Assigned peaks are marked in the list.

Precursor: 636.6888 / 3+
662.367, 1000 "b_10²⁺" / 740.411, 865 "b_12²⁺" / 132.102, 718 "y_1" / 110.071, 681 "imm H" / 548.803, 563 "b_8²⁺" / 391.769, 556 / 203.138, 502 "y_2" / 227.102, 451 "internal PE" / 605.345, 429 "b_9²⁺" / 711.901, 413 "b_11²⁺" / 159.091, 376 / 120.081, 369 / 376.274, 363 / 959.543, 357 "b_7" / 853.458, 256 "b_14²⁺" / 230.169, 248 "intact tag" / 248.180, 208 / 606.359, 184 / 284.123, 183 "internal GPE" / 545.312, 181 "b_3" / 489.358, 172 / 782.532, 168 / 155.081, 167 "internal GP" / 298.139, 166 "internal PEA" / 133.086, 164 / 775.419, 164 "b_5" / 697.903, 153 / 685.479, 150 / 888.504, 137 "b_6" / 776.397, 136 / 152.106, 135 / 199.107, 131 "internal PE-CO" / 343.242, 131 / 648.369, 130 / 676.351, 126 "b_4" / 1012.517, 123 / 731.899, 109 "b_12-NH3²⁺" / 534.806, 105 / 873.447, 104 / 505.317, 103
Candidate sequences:
* [TMT6plex]-TVDMVLAHLNVGPEAL [99%]
Elemental formula: C82[13C]4H143N20[15N]O25S | Calculated mass: 1907.0389 Da | Precursor error: +3.0 ppm | Species: Oceanidesulfovibrio marinus | Cleavage: one end was not made by the enzyme | Order taken from the database: T1-D3, P13-E14

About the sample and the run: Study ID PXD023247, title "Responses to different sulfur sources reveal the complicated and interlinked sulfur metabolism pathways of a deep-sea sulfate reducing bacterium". Organism of origin: Oceanidesulfovibrio marinus. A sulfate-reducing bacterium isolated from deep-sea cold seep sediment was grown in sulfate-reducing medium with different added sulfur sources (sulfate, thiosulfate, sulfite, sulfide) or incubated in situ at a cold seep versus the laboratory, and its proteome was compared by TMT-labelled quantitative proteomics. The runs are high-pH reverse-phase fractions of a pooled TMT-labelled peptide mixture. Protease: trypsin. Fragmentation by HCD; spectra measured on Q Exactive Plus.